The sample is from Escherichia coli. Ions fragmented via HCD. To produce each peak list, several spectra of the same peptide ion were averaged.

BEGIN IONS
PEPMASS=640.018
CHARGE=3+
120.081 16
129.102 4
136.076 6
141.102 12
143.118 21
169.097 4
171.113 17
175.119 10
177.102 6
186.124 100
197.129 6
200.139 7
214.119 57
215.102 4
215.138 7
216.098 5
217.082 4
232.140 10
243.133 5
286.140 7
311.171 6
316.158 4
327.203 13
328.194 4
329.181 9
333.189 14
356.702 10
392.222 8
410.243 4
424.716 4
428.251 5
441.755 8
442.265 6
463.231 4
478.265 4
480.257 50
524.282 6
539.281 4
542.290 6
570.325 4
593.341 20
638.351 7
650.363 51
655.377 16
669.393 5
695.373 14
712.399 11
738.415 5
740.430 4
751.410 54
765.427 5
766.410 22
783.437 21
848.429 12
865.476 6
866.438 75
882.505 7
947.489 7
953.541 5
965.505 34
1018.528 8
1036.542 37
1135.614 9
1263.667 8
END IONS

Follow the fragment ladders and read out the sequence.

The neutral mass of the precursor (m/z 640.018, 3+) is 1917.032 Da.

Beginning at water plus a proton (19.018), read the y ions from the C-terminus:
y1 175.119: +156.101 = R
y2 232.140: +57.021 = G
y3 333.189: +101.049 = T
y4 480.257: +147.068 = F
y5 593.341: +113.084 = L/I
y6 650.363: +57.022 = G
y7 751.410: +101.047 = T
y8 866.438: +115.028 = D
y9 965.505: +99.067 = V
y10 1036.542: +71.037 = A
y11 1135.614: +99.072 = V
y? 1263.667: +128.053 = perhaps Q, or A + G (order unknown)
Between the last y ion and the whole peptide (MH+): 654.37 = a gap of unknown composition

b series, read from the N-terminus, starting from a proton (1.007):
b2 214.119: +213.112 = perhaps G + R, or N + V (order unknown)
b3 327.203: +113.084 = L/I
b4 428.251: +101.048 = T
b5 542.290: +114.039 = N
b6 655.377: +113.087 = L/I
b7 712.399: +57.022 = G
b8 783.437: +71.038 = A
b9 882.505: +99.068 = V
b10 953.541: +71.036 = A

Putting the steps together: <gap 213.112>LTNLGAVAVDTGLFTGR. This is not a full sequence. Mass does not tell L from I, so L stands for either.

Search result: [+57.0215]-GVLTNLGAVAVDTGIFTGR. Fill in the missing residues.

213.112 = [+57.0215]-GV (calculated 213.111)
Calculated mass 1917.032 Da; observed 1917.032 Da.

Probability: 0.99
What each peak is: imm(F) 120.08 | int. LG-CO 143.12 | int. LG 171.11 | y1 175.12 | a2 186.12 | int. LT-H2O 197.13 | b2 214.12 | int. VD 215.10 | int. LT 215.14 | int. TN 216.10 | int. DT 217.08 | y2 232.14 | int. AVD 286.14 | int. LTN-H2O 311.17 | y3-NH3 316.16 | b3 327.20 | int. LTN 329.18 | y3 333.19 | b4-H2O 410.24 | y8-H2O^2 424.72 | b4 428.25 | int. LTNL 442.27 | y4-NH3 463.23 | y4 480.26 | b5-H2O 524.28 | b5 542.29 | y5 593.34 | b6-NH3 638.35 | y6 650.36 | b6 655.38 | b7-NH3 695.37 | b7 712.40 | y7 751.41 | b8-H2O 765.43 | b8-NH3 766.41 | b8 783.44 | y8-H2O 848.43 | b9-NH3 865.48 | y8 866.44 | b9 882.51 | y9-H2O 947.49 | b10 953.54 | y9 965.51 | y10-H2O 1018.53 | y10 1036.54 | y11 1135.61 | y13 1263.67